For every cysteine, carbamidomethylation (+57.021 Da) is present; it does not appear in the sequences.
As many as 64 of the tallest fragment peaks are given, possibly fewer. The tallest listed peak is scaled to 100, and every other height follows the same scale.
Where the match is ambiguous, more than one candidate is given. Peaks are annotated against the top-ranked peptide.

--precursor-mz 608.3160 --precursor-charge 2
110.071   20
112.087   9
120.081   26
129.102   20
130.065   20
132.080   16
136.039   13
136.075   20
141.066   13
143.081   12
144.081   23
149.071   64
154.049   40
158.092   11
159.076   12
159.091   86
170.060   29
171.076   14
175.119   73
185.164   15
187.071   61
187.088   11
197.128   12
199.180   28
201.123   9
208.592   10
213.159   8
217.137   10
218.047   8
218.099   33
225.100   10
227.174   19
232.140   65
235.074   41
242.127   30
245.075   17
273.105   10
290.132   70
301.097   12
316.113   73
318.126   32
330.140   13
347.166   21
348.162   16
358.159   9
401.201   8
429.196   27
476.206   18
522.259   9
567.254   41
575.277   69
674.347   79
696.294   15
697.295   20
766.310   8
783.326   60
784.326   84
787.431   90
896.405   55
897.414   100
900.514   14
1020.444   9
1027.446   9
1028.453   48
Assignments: 175.119 y1 +R | 232.140 y2 +G | 347.166 y3 +D | 476.206 y4 +E | 575.277 y5 +V | 674.347 y6 +V | 787.431 y7 +L | 900.514 y8 +I | 187.071 b2 +AD | 316.113 b3 +E | 429.196 b4 +I | 158.092 y1-NH3 | 330.140 y3-NH3 | 159.076 a2 | 401.201 a4 | 358.159 internal DEI | 112.087 R-NH3 immonium
Putative peptide: ADEILVVEDGR
Certainty: 99%
Elemental formula: C51H86N14O20
Theoretical neutral mass: 1214.6143 Da
Explained intensity: 34%
Bond coverage: 9 of 10
Stretches of unproven order: A1-D2

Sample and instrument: The enzyme used for digestion was trypsin. The spectra come from Q Exactive, and fragmentation was by HCD.